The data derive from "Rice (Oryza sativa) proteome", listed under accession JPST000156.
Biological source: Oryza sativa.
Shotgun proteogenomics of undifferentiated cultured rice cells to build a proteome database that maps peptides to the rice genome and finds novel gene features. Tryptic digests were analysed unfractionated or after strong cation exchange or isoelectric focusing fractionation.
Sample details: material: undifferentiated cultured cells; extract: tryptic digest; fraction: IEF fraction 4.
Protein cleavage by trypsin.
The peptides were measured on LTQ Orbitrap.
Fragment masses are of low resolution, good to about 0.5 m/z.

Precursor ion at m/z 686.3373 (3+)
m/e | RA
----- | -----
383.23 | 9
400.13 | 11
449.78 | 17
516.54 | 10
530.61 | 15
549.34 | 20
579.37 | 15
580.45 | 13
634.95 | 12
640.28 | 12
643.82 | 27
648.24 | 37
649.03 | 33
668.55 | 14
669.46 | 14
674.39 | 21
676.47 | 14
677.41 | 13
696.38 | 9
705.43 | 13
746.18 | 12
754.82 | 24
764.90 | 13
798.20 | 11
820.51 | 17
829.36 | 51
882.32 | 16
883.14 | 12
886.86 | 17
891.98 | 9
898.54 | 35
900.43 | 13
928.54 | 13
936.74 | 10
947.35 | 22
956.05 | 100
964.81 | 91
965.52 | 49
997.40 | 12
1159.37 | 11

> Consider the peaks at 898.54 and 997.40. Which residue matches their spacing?
Between the peaks lies a gap of 98.86, matching valine (V), for which the residue mass is 99.07.

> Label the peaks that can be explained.
383.23 -> b4-NH3, 400.13 -> b4, 449.78 -> y7++, 549.34 -> y4, 579.37 -> y9++, 643.82 -> y16+++, 648.24 -> y5 or y10++, 676.47 -> b6, 696.38 -> b12-H2O++, 705.43 -> b12++, 754.82 -> b13++, 764.90 -> y12++, 829.36 -> y13++, 886.86 -> y14++, 898.54 -> y7, 900.43 -> b8, 936.74 -> y15++, 956.05 -> b16++, 964.81 -> y16++, 997.40 -> y8, 1159.37 -> b10

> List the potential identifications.
KGVDEFSHC[Carbamidomethyl]VHLVSWEK
Reliability: 0.99

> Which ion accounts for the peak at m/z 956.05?
The ion observed at m/z 956.05 is b16++. It represents the first 16 residues (KGVDEFSHCVHLVSWE), charge 2+.

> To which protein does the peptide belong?
Large ribosomal subunit protein uL16y (SG12, Q0DKF0), residues 41 to 57.

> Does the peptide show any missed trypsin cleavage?
1; cleavage was missed after K1.

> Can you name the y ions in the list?
y4, y7, y8, y9, y12, y13, y14, y15 and y16.